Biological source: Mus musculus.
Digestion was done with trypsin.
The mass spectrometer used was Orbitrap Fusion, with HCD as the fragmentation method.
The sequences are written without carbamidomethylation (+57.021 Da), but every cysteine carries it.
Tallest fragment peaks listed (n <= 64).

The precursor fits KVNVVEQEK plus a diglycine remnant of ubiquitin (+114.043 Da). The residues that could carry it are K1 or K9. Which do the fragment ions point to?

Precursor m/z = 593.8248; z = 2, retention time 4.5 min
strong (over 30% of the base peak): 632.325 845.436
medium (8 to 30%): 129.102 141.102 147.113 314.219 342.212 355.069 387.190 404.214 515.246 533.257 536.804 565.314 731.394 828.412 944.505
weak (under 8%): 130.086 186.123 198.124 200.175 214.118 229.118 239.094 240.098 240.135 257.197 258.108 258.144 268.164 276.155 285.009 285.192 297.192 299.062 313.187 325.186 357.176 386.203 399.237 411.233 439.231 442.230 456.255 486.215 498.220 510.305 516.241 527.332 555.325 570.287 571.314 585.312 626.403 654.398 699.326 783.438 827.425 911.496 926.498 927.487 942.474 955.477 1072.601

K[+114.0429]VNVVEQEK, with K1 as the site. K1 accounts for y4 at 533.257, y5 at 632.325 and y8 at 944.505, which K9 cannot do.

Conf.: 0.99
Annotated peaks: y1 (147.113); y2 (276.155); y3 (404.214); y4 (533.257); y5 (632.325); y6 (731.394); y7 (845.436); y8 (944.505); b2 (342.212); b3 (456.255); b4 (555.325); b5 (654.398); b6 (783.438); b7 (911.496); y1-18 (129.102); y1-17 (130.086); y2-18 (258.144); y3-18 (386.203); y3-17 (387.190); y4-18 (515.246); y7-18 (827.425); y7-17 (828.412); y8-18 (926.498); y8-17 (927.487); b2-17 (325.186); b3-17 (439.231); a2 (314.219); a4 (527.332); a5 (626.403); precursor-17^2 (585.312); internal-VN-28 (186.123); internal-VN (214.118); internal-VE (229.118); internal-EQ-18 (240.098); internal-EQ (258.108); internal-VNV (313.187); internal-VEQ (357.176); internal-NVVE (442.230)